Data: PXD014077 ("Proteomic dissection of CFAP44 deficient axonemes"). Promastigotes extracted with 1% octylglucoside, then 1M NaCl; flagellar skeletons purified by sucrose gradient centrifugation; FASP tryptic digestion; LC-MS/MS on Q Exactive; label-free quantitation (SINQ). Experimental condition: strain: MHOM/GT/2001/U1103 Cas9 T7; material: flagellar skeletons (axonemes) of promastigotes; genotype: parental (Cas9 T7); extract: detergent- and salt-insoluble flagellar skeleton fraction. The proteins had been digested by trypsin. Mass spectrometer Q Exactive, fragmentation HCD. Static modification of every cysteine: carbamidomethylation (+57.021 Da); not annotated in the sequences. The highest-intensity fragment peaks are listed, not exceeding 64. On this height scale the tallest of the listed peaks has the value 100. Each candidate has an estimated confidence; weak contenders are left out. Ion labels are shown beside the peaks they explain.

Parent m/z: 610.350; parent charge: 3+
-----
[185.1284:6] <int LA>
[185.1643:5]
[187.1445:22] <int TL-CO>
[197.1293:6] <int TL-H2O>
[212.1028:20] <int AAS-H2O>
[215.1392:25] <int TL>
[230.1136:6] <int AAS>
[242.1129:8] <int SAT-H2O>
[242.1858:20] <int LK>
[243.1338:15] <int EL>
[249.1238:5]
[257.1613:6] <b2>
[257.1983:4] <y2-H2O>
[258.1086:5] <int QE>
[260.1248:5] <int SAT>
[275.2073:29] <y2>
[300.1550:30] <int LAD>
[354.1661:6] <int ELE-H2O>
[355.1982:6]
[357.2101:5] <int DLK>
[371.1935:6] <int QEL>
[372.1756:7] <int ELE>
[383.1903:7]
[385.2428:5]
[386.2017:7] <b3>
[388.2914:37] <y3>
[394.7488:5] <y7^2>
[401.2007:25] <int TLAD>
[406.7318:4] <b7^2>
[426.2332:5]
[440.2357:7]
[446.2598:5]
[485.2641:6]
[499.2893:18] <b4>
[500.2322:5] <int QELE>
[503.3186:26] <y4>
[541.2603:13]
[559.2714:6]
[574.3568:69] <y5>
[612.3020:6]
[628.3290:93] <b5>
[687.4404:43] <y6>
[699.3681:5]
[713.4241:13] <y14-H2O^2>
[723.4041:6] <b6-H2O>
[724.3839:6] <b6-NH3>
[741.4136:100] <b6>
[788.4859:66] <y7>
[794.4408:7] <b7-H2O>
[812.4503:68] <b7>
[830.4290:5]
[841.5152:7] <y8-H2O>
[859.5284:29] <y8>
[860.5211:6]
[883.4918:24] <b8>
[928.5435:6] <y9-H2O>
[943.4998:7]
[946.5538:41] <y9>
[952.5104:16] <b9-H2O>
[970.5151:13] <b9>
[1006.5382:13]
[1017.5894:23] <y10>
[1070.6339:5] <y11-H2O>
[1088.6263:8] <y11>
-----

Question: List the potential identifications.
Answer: KQELELAASATLADLKK
Chance of being right: 0.99

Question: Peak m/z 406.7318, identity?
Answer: The signal at m/z 406.7318 corresponds to b7^2, namely the first 7 residues (KQELELA), charge 2+.

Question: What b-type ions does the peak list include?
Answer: b2, b3, b4, b5, b6, b7, b8 and b9.